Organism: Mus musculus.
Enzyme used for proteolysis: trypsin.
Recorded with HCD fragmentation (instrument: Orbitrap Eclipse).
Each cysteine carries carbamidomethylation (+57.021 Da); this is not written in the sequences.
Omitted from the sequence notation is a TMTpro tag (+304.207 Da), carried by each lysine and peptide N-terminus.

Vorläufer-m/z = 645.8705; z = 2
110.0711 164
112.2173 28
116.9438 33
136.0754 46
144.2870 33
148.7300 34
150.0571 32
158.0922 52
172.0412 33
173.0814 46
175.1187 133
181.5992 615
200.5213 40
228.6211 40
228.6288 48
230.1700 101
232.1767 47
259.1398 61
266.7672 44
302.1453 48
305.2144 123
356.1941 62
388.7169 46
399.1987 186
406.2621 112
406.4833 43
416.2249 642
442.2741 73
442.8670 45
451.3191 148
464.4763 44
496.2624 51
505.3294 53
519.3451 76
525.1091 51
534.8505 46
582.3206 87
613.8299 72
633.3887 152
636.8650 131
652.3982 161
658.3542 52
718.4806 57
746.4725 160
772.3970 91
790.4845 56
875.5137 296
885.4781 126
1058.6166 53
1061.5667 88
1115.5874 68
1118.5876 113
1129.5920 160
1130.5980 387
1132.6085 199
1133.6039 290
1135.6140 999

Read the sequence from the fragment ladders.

The precursor's neutral mass is 1289.726 Da, given m/z 645.8705 and charge 2+.

y fragments, read from the C-terminus, starting with one water and one proton (19.018):
y1 175.1187: +156.1009 = R
y 416.2249: +241.1062 = a gap, not read here
y 658.3542: +242.1293 = tentatively E + L/I, order unknown
y 772.3970: +114.0428 = N
y 885.4781: +113.0811 = L/I
Last y ion to MH+: 405.26 = T with the terminal +304.21

b series, read from the N-terminus, starting from a proton (1.007):
b1 406.2621: +405.2548 = T with the terminal +304.21
b2 519.3451: +113.0830 = L/I
b3 633.3887: +114.0436 = N
b4 746.4725: +113.0838 = L/I
b5 875.5137: +129.0412 = E

The steps fix TLNLE[241.1062 Da]R, where a mass stands for residues that they leave open. L stands for leucine or isoleucine, which have the same mass.

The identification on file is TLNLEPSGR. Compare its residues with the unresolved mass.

PSG weighs 241.106, for the gap of 241.1062.
Peptide mass: 1289.726 Da (calculated).

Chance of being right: 0.99
Fragment assignments: y1 +R at 175.1187 | y4 +PSG at 416.2249 | y6 +LE at 658.3542 | y7 +N at 772.3970 | y8 +L at 885.4781 | b1 +T at 406.2621 | b2 +L at 519.3451 | b3 +N at 633.3887 | b4 +L at 746.4725 | b5 +E at 875.5137 | y1-NH3 at 158.0922 | y3-NH3 at 302.1453 | y4-NH3 at 399.1987 | a4 at 718.4806 | precursor-H2O^2 at 636.8650 | whole tag at 305.2144